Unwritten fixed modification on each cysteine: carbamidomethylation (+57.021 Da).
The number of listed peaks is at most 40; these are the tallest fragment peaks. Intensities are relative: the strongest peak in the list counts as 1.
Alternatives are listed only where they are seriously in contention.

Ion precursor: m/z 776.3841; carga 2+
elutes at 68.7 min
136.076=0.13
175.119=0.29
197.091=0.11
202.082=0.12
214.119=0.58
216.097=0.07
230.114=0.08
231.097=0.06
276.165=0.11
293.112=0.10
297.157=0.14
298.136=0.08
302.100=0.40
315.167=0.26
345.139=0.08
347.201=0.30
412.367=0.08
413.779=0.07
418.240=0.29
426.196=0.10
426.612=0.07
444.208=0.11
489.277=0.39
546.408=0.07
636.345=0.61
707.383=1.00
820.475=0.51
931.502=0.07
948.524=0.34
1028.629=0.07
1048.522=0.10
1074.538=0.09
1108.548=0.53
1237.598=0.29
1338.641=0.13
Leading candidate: VNTECQLAFAAATR [almost certain, 99%]
Modified residues: only the fixed ones; Calculated mass: 1550.7511 Da; Precursor error: +1.6 ppm; Explained intensity: 82%; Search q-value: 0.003; Protein's organism: Liquorilactobacillus hordei; Neutral mass: 1550.754 Da
Marked peaks:
mz,ion
175.12,y(1)
197.09,b(2)-NH3
214.12,b(2)
216.10,NT internal
231.10,TE internal
276.17,y(2)
297.16,b(3)-H2O
298.14,b(3)-NH3
315.17,b(3)
345.14,NTE internal
347.20,y(3)
418.24,y(4)
426.20,b(4)-H2O
444.21,b(4)
489.28,y(5)
636.35,y(6)
707.38,y(7)
820.48,y(8)
931.50,y(9)-NH3
948.52,y(9)
1108.55,y(10)
1237.60,y(11)
1338.64,y(12)

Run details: Sample details: organism: Liquorilactobacillus hordei; strain: TMW 1.1822; material: whole culture cells; treatment: none (single culture); time: 10 hour; medium: water kefir medium. Proteins were subjected to digestion with trypsin. Spectra from Q Exactive HF, fragmentation method HCD.